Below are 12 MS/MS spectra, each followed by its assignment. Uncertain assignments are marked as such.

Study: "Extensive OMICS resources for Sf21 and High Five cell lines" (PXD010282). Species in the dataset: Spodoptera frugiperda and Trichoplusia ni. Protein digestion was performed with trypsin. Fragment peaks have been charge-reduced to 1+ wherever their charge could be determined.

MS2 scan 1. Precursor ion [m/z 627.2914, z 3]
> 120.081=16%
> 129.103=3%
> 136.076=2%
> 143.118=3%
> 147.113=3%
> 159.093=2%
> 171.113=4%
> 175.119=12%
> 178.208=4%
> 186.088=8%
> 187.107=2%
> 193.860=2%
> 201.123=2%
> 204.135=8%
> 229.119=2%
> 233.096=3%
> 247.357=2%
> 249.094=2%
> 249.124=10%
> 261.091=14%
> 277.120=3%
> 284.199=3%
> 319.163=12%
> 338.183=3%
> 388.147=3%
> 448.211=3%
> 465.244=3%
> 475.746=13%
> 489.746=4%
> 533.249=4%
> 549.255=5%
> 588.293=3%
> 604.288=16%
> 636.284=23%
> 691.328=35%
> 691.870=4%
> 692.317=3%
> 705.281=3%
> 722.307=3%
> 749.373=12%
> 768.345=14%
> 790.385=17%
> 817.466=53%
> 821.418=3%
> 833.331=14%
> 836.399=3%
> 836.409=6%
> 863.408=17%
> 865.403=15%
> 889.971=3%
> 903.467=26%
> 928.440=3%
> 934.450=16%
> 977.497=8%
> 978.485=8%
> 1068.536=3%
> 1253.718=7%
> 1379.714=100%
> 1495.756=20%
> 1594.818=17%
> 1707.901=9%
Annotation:
* 636.284 = y6
* 863.408 = y8
* 934.450 = y9
* 833.331 = b7
* 261.091 = b2
* 319.163 = y3
* 749.373 = y7
* 204.135 = y2
* 549.255 = y5
* 233.096 = a2
* 448.211 = y4
* 129.103 = y1-H2O
* 588.293 = y11^2
* 705.281 = b6
* 147.113 = y1
* 187.107 = y2-NH3
Top hit: MELDSEQLANLSTEN(deam)GK
Probability: 99%
Modified residues: deamidation on N15 | Monoisotopic mass: 1878.8517 Da | Explained intensity: 23% | Precursor neutral mass: 1878.852 Da

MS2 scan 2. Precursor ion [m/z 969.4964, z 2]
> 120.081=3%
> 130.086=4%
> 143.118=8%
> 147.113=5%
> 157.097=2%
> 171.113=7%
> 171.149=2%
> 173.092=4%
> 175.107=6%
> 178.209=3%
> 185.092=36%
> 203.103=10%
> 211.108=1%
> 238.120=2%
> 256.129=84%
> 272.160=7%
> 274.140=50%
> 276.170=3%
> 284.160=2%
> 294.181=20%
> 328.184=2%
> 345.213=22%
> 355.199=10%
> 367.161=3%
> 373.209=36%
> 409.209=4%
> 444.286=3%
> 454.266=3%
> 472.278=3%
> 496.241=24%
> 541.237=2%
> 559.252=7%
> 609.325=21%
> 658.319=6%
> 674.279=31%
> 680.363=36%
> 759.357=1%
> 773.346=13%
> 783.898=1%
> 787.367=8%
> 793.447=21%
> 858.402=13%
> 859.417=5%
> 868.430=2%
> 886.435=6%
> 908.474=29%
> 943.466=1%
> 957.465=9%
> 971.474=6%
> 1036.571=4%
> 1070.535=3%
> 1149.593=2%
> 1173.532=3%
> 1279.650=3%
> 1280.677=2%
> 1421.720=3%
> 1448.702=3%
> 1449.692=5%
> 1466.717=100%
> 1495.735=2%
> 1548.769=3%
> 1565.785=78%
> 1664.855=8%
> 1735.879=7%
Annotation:
* 1466.717 = y13
* 256.129 = b3-H2O
* 1565.785 = y14
* 274.140 = b3
* 185.092 = b2-H2O
* 680.363 = y6
* 373.209 = b4
* 908.474 = y8
* 496.241 = y4
* 345.213 = a4
* 793.447 = y7
* 609.325 = y5
* 294.181 = y2
* 203.103 = b2
* 355.199 = b4-H2O
* 1664.855 = y15
* 143.118 = internal AV-CO
* 1735.879 = y16
* 171.113 = internal AV
* 272.160 = internal TAV
* 175.107 = a2
* 147.113 = y1
* 1449.692 = y13-NH3
* 409.209 = y3
* 130.086 = y1-NH3
* 1036.571 = y9
* 173.092 = internal TA
* 1448.702 = y13-H2O
* 120.081 = immonium F
* 1548.769 = y14-NH3
* 472.278 = b5
* 454.266 = b5-H2O
* 444.286 = a5
* 276.170 = y2-H2O
Top hit: TTAVVN(-nh3)GEFKDIALSDFK
Probability: 50%
Precursor neutral mass: 1936.978 Da

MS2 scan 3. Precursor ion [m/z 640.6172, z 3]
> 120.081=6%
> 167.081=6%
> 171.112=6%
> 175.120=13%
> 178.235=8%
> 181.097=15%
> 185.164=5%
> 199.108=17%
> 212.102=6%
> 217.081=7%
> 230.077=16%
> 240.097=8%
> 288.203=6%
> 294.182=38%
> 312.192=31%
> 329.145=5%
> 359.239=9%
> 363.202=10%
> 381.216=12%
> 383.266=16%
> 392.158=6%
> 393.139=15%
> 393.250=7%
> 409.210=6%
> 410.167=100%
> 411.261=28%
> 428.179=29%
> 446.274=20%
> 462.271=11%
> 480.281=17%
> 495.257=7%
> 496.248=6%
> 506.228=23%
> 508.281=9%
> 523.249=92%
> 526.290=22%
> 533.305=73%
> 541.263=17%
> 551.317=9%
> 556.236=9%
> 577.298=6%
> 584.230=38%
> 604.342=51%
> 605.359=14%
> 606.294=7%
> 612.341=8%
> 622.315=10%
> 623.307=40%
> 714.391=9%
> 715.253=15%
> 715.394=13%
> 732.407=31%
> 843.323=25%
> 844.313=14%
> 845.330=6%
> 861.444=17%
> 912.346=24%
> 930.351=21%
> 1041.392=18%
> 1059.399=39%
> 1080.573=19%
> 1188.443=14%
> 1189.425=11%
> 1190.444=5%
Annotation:
* 533.305 = y5
* 604.342 = y6
* 1059.399 = b9
* 584.230 = b5
* 732.407 = y7
* 843.323 = b7
* 912.346 = b8-H2O
* 930.351 = b8
* 446.274 = y4
* 1041.392 = b9-H2O
* 861.444 = y8
* 1188.443 = b10
* 175.120 = y1
* 359.239 = y3
* 556.236 = a5
* 714.391 = y7-H2O
* 288.203 = y2
* 120.081 = immonium F
* 329.145 = internal EQA
Top hit: C(pyrocam)GFVHMQSEEQASSAIR
Probability: 70%
Precursor neutral mass: 1918.830 Da

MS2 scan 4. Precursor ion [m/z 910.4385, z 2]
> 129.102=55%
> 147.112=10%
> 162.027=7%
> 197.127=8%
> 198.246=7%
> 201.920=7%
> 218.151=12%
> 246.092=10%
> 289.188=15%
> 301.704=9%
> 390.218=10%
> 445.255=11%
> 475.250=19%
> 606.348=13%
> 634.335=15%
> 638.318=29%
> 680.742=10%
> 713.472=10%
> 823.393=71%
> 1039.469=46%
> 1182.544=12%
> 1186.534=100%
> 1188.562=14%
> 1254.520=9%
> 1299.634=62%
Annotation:
* 1186.534 = y11
* 823.393 = y8
* 1299.634 = y12
* 129.102 = y1-H2O
* 1039.469 = y10
* 638.318 = y6
* 475.250 = y5
* 289.188 = y3
* 634.335 = b5
* 218.151 = y2
* 1182.544 = b10
* 246.092 = internal NM
* 147.112 = y1
* 390.218 = b3
Top hit: KFNMLFTN(deam)GQYGEAAK
Probability: 98%
Modified residues: deamidation on N8 | Monoisotopic mass: 1818.8611 Da | Explained intensity: 82% | Precursor neutral mass: 1818.862 Da

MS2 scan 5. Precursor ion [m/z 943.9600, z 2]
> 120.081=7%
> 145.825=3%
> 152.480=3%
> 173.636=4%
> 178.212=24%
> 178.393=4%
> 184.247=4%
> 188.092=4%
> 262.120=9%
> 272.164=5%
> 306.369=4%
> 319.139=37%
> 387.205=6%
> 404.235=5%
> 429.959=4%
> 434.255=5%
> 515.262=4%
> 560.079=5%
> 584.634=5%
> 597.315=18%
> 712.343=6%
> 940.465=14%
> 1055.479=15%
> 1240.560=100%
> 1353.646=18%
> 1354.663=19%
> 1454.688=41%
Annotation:
* 1240.560 = y10
* 1454.688 = y12
* 319.139 = b3
* 597.315 = y4
* 1353.646 = y11
* 1055.479 = y8
* 262.120 = b2
* 120.081 = immonium F
* 712.343 = y5
* 434.255 = y3
* 515.262 = b5-H2O
Top hit: FNGLTIGQDEVDYMRK picked at isotope +1
Probability: 99%
Modified residues: none | Monoisotopic mass: 1884.9040 Da | Explained intensity: 70% | Precursor neutral mass: 1885.905 Da (M+1 peak)

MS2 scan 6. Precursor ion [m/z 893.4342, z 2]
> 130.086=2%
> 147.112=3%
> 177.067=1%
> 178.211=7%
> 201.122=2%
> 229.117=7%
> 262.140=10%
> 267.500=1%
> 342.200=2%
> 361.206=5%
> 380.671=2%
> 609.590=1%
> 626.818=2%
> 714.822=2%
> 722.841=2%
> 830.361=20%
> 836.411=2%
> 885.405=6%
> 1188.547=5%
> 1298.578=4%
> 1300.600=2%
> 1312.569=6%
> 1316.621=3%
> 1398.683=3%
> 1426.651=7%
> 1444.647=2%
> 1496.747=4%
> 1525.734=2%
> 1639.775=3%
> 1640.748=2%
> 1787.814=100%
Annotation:
* 262.140 = y2
* 1426.651 = y12-H2O
* 229.117 = b2
* 1312.569 = b11
* 1188.547 = y10
* 361.206 = y3
* 1298.578 = y11-H2O
* 1316.621 = y11
* 1639.775 = b14
* 147.112 = y1
* 1444.647 = y12
* 201.122 = a2
* 342.200 = b3
* 130.086 = y1-NH3
* 722.841 = y12^2
Top hit: DLIQQNEYSQALVDK plus a sodium ion in place of a proton (+21.982 Da), site not determined
Probability: 90%
Precursor neutral mass: 1784.854 Da

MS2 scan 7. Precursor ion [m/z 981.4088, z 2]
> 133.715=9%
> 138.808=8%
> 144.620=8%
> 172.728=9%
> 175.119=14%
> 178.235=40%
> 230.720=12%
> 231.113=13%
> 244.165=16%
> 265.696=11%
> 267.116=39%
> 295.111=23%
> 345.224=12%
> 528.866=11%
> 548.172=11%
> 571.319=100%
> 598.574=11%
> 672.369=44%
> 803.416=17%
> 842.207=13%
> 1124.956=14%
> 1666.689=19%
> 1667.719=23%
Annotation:
* 571.319 = y5
* 672.369 = y6
* 267.116 = a2
* 295.111 = b2
* 1666.689 = y15
* 175.119 = y1
* 231.113 = b2-CH4SO
* 345.224 = y3
Top hit: M(ox)FSADTDENMMTPEGLR picked at isotope +1
Probability: 90%
Modified residues: oxidation on M1 | Monoisotopic mass: 1959.8012 Da | Explained intensity: 56% | Precursor neutral mass: 1960.803 Da (M+1 peak)

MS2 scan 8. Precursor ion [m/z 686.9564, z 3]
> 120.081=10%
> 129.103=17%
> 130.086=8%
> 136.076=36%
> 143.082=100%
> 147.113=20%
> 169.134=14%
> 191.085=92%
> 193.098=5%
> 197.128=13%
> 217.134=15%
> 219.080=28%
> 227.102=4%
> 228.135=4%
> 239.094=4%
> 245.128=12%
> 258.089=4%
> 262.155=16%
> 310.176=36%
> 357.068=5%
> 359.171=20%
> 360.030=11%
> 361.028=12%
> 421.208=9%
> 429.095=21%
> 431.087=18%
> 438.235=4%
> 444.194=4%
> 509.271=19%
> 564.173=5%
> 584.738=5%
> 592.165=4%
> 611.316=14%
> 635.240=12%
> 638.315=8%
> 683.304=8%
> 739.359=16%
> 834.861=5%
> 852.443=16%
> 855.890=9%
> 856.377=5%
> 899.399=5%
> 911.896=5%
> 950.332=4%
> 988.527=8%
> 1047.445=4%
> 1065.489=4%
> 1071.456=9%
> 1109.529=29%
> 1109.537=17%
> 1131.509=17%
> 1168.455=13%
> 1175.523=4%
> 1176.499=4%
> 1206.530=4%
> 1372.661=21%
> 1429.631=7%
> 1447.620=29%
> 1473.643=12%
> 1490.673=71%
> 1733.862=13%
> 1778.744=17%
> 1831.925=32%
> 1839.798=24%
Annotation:
* 191.085 = a2
* 136.076 = immonium Y
* 310.176 = y2
* 1109.529 = y9
* 219.080 = b2
* 147.113 = y1
* 359.171 = internal PFN
* 509.271 = y4
* 129.103 = y1-H2O
* 739.359 = y6
* 852.443 = y7
* 120.081 = immonium F
* 421.208 = y3-NH3
* 130.086 = y1-NH3
* 638.315 = y5
* 911.896 = y15-H2O^2
* 564.173 = a5
* 438.235 = y3
* 592.165 = b5
* 950.332 = b8
Top hit: SMEGYPFNPC(cam)LTEAQYK + an aluminium ion in place of three protons (+23.958 Da) (site open)
Probability: 90%
Precursor neutral mass: 2057.847 Da

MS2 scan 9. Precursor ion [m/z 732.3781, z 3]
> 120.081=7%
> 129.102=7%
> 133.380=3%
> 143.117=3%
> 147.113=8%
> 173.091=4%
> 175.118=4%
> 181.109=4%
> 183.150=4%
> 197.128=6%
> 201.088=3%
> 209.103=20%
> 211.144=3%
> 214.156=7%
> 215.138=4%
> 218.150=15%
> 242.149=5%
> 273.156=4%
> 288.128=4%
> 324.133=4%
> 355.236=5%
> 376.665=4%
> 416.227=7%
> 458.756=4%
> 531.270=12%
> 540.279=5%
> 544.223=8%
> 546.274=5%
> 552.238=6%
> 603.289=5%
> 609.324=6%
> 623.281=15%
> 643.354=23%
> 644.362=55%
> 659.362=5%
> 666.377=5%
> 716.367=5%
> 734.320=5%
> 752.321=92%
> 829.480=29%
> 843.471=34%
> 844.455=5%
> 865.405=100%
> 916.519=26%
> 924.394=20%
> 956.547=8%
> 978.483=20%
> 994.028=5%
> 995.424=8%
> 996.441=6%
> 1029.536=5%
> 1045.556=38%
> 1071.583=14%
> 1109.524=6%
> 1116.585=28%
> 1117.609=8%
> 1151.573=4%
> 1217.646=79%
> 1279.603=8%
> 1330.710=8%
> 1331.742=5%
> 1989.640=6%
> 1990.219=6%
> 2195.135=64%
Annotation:
* 865.405 = b8
* 752.321 = b7
* 1217.646 = y12
* 2195.135 = prec
* 644.362 = y6
* 1045.556 = y10
* 829.480 = y8
* 1116.585 = y11
* 916.519 = y9
* 209.103 = b2
* 978.483 = b9
* 623.281 = b6
* 218.150 = y2
* 531.270 = b10-H2O^2
* 147.113 = y1
* 1330.710 = y13
* 1279.603 = b12
* 129.102 = y1-H2O
* 552.238 = b5
* 609.324 = y12^2
* 197.128 = internal IT-H2O
* 540.279 = b10^2
* 994.028 = y19^2
* 1029.536 = y20^2
* 734.320 = b7-H2O
* 215.138 = internal IT
* 458.756 = y9^2
* 181.109 = a2
* 273.156 = internal SGK
* 376.665 = b7^2
* 324.133 = b3
* 173.091 = internal TA
* 183.150 = internal PL-CO
* 201.088 = internal AE
* 211.144 = internal PL
Top hit: HAN(deam)DLAEIITAESGKPLSEAK
Probability: 98%
Modified residues: deamidation on N3 | Monoisotopic mass: 2194.1117 Da | Explained intensity: 75% | Precursor neutral mass: 2194.112 Da

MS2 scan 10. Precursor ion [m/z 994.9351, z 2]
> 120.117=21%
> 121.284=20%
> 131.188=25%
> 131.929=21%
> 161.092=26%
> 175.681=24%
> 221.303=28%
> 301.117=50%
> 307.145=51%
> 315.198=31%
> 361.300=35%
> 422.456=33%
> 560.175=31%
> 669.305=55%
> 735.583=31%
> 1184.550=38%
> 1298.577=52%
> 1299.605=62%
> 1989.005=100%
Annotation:
* 669.305 = y5
* 307.145 = y2
* 301.117 = b3
* 1184.550 = y9
Top hit: NGEM(ox)ELNC(cam)ELLNTFC(cam)K picked at isotope +1
Probability: 90%
Modified residues: oxidation on M4, carbamidomethylation on C8 and carbamidomethylation on C15 | Monoisotopic mass: 1986.8485 Da | Explained intensity: 26% | Precursor neutral mass: 1987.856 Da (M+1 peak)

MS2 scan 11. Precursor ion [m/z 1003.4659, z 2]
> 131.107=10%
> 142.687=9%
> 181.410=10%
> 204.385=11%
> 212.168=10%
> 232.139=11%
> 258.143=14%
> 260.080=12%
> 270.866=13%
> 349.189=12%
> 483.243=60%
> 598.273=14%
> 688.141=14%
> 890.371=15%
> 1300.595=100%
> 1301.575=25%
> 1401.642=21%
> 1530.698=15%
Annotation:
* 1300.595 = y11
* 483.243 = y4
* 1401.642 = y12
* 890.371 = y7
* 1530.698 = y13
* 598.273 = y5
* 258.143 = b3
Top hit: SGLAFETPEALYEN(deam)GNHR
Probability: 90%
Modified residues: deamidation on N14 | Monoisotopic mass: 2004.9177 Da | Explained intensity: 64% | Precursor neutral mass: 2004.917 Da

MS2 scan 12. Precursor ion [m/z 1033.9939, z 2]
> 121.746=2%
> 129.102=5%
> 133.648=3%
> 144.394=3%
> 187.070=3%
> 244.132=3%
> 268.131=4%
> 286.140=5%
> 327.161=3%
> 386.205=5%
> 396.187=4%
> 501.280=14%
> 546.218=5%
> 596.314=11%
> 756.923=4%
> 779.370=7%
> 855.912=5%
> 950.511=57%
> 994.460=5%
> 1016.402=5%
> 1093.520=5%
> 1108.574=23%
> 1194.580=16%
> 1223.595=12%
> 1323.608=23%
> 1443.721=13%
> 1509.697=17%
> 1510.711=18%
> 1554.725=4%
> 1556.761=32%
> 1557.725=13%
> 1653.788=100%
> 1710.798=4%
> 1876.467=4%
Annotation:
* 1653.788 = y17
* 950.511 = y10
* 1556.761 = y16
* 1108.574 = y12
* 1223.595 = y13
* 596.314 = y6
* 546.218 = internal PP(ox)GYD
* 855.912 = y18^2
* 286.140 = b3
* 1710.798 = y18
* 268.131 = b3-H2O
* 396.187 = b5-H2O
* 187.070 = b2
Top hit: EGVAGPP(ox)GYDGTPGSLGPP(ox)GPR
Probability: 30%
Precursor neutral mass: 2065.973 Da